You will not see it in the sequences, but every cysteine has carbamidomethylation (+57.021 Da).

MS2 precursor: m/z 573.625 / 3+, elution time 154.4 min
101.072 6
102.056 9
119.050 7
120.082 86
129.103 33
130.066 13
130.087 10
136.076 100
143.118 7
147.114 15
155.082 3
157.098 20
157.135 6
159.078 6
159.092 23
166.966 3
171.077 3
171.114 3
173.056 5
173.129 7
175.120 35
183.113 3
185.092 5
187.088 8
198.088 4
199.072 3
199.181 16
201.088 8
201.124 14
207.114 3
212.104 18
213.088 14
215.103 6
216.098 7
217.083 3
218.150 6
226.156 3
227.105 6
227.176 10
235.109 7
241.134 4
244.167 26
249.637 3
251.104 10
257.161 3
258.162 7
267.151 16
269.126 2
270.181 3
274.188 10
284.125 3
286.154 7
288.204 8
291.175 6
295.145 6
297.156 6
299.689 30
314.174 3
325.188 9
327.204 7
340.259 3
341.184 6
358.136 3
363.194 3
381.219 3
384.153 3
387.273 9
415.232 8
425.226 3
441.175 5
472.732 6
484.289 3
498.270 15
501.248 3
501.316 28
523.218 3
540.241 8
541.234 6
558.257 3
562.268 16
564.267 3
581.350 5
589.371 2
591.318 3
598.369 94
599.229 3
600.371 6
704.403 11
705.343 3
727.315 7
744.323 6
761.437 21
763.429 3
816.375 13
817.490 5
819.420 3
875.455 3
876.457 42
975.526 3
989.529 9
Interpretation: GN(+0.98)ANTVWVDYPNIVR - fairly confident
Modified residues: deamidation on N2
Elemental formula: C77H115N21O24
Matched intensity: 50%
Species: Homo sapiens
Observed mass: 1717.853 Da
Order taken from the database: G1-N2, A3-N4, T5-V6
Fragment annotation: 175.120 y1 +R, 274.188 y2 +V, 387.273 y3 +I, 501.316 y4 +N, 598.369 y5 +P, 299.689 y5(2+), 761.437 y6 +Y, 381.219 y6(2+), 876.457 y7 +D, 975.526 y8 +V, 173.056 b2 +GN(+0.98), 358.136 b4 +AN, 558.257 b6 +TV, 744.323 b7 +W, 257.161 y2-NH3, 484.289 y4-NH3, 581.350 y5-NH3, 291.175 y5-NH3(2+), 441.175 b5-H2O, 540.241 b6-H2O, 541.234 b6-NH3, 727.315 b7-NH3, 216.098 a3, 173.129 internal TV-CO, 183.113 internal TV-H2O, 201.124 internal TV, 212.104 internal PN, 215.103 internal VD, 258.162 internal VW-CO, 286.154 internal VW, 325.188 internal PNI, 327.204 internal NIV, 501.248 internal NTVW, 136.076 imm. Y, 159.092 imm. W

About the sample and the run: Species: Homo sapiens. Sample details: method: Q Exactive, LC-MS/MS. The digest was prepared with trypsin. Fragmentation mode: HCD.